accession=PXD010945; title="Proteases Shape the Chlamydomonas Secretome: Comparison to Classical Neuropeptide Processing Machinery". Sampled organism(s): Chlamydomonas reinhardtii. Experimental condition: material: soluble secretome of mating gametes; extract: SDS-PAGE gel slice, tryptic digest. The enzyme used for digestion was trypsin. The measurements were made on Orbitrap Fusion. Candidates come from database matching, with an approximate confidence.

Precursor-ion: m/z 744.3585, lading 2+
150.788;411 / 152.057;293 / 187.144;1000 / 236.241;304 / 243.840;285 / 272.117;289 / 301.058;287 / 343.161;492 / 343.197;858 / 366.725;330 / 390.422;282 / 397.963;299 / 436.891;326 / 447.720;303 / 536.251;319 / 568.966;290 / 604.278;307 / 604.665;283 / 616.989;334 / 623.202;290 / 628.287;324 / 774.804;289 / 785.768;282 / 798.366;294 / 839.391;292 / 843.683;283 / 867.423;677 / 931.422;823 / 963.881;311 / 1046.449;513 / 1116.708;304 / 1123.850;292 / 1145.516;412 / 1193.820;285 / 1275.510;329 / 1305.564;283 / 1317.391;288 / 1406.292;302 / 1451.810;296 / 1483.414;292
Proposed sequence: TIQVDPTEYM(+15.99)FK
Confidence: 90%
Molecular formula: C67H102N14O22S
Precursor error: +0.7 ppm
Matched intensity: 37%
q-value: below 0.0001
Measured neutral mass: 1486.702 Da
Peak identities:
150.788;411 = ? / 152.057;293 = ? / 187.144;1000 = a2 / 236.241;304 = ? / 243.840;285 = ? / 272.117;289 = ? / 301.058;287 = ? / 343.161;492 = QVD internal / 343.197;858 = b3 / 366.725;330 = ? / 390.422;282 = ? / 397.963;299 = ? / 436.891;326 = ? / 447.720;303 = ? / 536.251;319 = ? / 568.966;290 = ? / 604.278;307 = y4 / 604.665;283 = ? / 616.989;334 = ? / 623.202;290 = ? / 628.287;324 = y10-H2O++ / 774.804;289 = ? / 785.768;282 = ? / 798.366;294 = ? / 839.391;292 = ? / 843.683;283 = ? / 867.423;677 = y7-CH4SO / 931.422;823 = y7 / 963.881;311 = ? / 1046.449;513 = y8 / 1116.708;304 = ? / 1123.850;292 = ? / 1145.516;412 = y9 / 1193.820;285 = ? / 1275.510;329 = ? / 1305.564;283 = ? / 1317.391;288 = ? / 1406.292;302 = ? / 1451.810;296 = ? / 1483.414;292 = ?